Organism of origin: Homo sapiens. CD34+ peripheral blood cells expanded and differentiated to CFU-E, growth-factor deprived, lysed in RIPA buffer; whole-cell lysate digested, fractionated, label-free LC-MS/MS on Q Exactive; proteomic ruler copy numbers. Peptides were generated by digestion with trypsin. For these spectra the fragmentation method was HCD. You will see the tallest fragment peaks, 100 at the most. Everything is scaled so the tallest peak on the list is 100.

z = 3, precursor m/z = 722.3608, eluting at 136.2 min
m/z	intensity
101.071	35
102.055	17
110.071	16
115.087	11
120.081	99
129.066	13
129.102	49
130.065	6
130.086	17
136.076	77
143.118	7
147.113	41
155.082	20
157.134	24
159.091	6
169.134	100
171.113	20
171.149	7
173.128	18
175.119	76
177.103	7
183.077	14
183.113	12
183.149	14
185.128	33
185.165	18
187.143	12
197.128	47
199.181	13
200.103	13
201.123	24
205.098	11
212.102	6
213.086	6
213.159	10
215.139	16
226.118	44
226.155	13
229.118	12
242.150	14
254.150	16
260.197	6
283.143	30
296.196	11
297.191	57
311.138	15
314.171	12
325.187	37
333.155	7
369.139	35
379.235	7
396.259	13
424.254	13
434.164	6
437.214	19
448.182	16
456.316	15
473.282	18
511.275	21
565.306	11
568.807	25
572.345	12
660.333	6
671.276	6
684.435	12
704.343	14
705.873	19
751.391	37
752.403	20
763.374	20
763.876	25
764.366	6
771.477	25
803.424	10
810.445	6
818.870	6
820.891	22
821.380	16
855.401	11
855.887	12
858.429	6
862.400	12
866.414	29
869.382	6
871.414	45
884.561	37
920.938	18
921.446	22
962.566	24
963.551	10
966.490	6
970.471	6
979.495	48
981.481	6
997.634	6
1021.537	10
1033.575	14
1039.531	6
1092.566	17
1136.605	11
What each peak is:
- 175.119: y1
- 437.214: y3
- 565.306: y4
- 751.391: y5
- 866.414: y6
- 979.495: y7
- 1092.566: y8
- 705.873: y11 2+
- 763.374: y12 2+
- 820.891: y13 2+
- 871.414: y14 2+
- 920.938: y15 2+
- 970.471: y16 2+
- 129.066: b2
- 226.118: b3
- 325.187: b4
- 424.254: b5
- 862.400: y14-H2O 2+
- 101.071: a2
- 297.191: a4
- 396.259: a5
- 254.150: int GPV
- 296.196: int PVV
- 434.164: int N(deam)GNF
- 120.081: F immonium
- 159.091: W immonium
- 763.876: y12 2+ 13C
- 921.446: y15 2+ 13C
Possible peptides:
- AGPVVTDN(deam)GNFILDWKFDR (prob. 95%)
PTMs: deamidation on N8 | Chemical formula: C99H145N25O30 | Calculated mass: 2164.0589 Da | Precursor mass error: +0.8 ppm | Protein match: Ribose-5-phosphate isomerase (RPIA, P49247) | Position in protein: 246-264 | Protein's organism: Homo sapiens | Residues the ladder does not order: A1-G2, G9-F11, F17-D18